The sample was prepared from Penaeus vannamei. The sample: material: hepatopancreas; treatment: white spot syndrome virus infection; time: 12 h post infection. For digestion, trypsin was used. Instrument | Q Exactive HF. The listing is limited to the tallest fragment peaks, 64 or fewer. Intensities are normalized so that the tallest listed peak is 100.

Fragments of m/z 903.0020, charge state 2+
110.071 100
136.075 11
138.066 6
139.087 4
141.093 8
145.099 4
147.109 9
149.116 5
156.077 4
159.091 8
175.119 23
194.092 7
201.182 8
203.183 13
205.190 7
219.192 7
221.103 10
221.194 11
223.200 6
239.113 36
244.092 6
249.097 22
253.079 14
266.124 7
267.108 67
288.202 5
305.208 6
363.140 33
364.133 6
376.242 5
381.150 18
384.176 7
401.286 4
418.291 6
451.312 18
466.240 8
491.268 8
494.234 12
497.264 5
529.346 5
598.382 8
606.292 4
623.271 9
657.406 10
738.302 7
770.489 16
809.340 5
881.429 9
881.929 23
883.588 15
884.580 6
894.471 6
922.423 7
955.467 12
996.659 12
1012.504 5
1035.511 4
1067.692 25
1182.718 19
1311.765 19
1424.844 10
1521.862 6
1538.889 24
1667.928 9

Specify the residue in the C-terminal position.
Arginine, written R.

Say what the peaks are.
110.07 (H immonium), 175.12 (y1), 239.11 (a2), 244.09 (internal EN), 249.10 (b2-H2O), 267.11 (b2), 288.20 (y2), 363.14 (b3-H2O), 381.15 (b3), 401.29 (y3), 466.24 (a4), 494.23 (b4), 529.35 (y4), 623.27 (b5), 657.41 (y5), 738.30 (b6), 770.49 (y6), 809.34 (b7), 922.42 (b8), 996.66 (y8), 1035.51 (b9), 1067.69 (y9), 1182.72 (y10), 1311.77 (y11), 1424.84 (y12), 1521.86 (y13-NH3), 1538.89 (y13), 1667.93 (y14)

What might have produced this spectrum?
- HENLEDALLLQQLLR	very strong, 99%

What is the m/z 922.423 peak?
For m/z 922.423, the assignment is b8: the first 8 residues (HENLEDAL), charge 1+.

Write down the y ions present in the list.
y1, y2, y3, y4, y5, y6, y8, y9, y10, y11, y12, y13 and y14.

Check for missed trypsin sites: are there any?
No missed cleavages.

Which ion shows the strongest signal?
Peak m/z 110.071 -> H immonium: the immonium ion of histidine.